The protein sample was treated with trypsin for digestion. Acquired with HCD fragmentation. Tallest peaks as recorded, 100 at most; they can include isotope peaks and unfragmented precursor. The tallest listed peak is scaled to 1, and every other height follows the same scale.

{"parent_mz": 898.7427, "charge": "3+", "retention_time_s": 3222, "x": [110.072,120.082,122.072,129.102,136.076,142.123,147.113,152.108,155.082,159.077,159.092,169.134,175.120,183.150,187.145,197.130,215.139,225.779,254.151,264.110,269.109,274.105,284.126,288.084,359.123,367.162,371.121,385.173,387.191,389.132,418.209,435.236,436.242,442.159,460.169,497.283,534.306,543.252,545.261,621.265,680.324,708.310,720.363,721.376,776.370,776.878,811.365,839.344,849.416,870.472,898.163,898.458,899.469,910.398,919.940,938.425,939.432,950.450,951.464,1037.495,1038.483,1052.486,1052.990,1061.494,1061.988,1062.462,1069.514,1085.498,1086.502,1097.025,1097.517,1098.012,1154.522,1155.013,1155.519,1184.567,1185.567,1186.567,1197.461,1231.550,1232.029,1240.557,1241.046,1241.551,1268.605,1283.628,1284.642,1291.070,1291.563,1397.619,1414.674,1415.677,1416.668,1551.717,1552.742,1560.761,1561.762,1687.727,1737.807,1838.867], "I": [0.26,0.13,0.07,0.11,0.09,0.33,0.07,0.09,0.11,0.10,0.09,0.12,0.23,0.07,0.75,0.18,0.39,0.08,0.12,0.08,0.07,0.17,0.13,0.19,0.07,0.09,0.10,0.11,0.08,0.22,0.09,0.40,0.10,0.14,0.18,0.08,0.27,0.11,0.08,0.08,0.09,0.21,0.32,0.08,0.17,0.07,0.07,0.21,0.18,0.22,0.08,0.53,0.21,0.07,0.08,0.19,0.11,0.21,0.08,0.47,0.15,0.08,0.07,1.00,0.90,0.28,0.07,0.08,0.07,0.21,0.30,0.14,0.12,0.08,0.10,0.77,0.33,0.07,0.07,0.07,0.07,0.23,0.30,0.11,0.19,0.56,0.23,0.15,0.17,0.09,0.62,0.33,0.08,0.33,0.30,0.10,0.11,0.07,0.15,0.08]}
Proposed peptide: ITGDDAPGETWHMVFSTEGEVPYR
ID confidence: 99%
Calculated monoisotopic mass: 2693.2068 Da
Mass error: -0.2 ppm
Bond coverage: 18 of 23
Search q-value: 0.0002
Fragment ions:
* 110.072 = immonium H
* 120.082 = immonium F
* 136.076 = immonium Y
* 155.082 = internal-PG
* 159.077 = internal-TG
* 159.092 = immonium W
* 175.120 = y1
* 187.145 = a2
* 197.130 = b2-H2O
* 215.139 = b2
* 254.151 = b3-H2O
* 269.109 = internal-HM
* 274.105 = internal-TGD
* 284.126 = internal-DAP
* 288.084 = internal-GDD
* 359.123 = internal-GDDA
* 385.173 = internal-PGET
* 387.191 = b4
* 389.132 = internal-TGDD
* 418.209 = y3-NH3
* 435.236 = y3
* 436.242 = y3 isotope
* 534.306 = y4
* 708.310 = internal-PGETWH
* 720.363 = y6
* 776.370 = y13++
* 776.878 = y13++ isotope
* 849.416 = y7
* 919.940 = y15++
* 950.450 = y8
* 1037.495 = y9
* 1052.486 = y18-H2O++
* 1052.990 = y18-H2O++ isotope
* 1061.494 = y18++
* 1061.988 = y18++ isotope
* 1097.025 = y19++
* 1154.522 = y20++
* 1184.567 = y10
* 1185.567 = y10 isotope
* 1186.567 = y10 2nd isotope
* 1231.550 = y22-H2O++
* 1232.029 = y22-NH3++
* 1240.557 = y22++
* 1283.628 = y11
* 1284.642 = y11 isotope
* 1291.070 = y23++
* 1291.563 = y23++ isotope
* 1397.619 = y12-NH3
* 1414.674 = y12
* 1415.677 = y12 isotope
* 1551.717 = y13
* 1737.807 = y14
* 1838.867 = y15